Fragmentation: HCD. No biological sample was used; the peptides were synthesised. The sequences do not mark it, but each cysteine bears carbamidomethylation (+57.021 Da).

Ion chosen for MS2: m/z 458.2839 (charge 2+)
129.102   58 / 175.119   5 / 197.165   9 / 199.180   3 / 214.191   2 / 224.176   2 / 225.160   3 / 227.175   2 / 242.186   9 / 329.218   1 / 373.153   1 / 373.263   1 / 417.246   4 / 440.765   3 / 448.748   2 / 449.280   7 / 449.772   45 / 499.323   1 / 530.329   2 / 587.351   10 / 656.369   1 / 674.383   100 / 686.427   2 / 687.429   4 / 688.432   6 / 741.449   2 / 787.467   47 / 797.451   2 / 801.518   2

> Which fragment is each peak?
674.383,y6
787.467,y7
449.772,precursor-NH3 2+
587.351,y5
242.186,b2
449.280,precursor-H2O 2+
175.119,y1
417.246,y3
225.160,b2-NH3
199.180,int(IL-CO)
227.175,int(IL)
224.176,b2-H2O
741.449,b7
214.191,a2
530.329,y4
329.218,b3
656.369,y6-H2O
499.323,b5

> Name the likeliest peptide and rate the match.
1. KISGILER 99%

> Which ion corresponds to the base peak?
Ion y6 is the peak at m/z 674.383: the last 6 residues (SGILER), charge 1+.

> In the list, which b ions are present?
b2, b3, b5 and b7.

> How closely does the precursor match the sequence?
The calculated m/z is 458.2847, so the error is -1.8 ppm.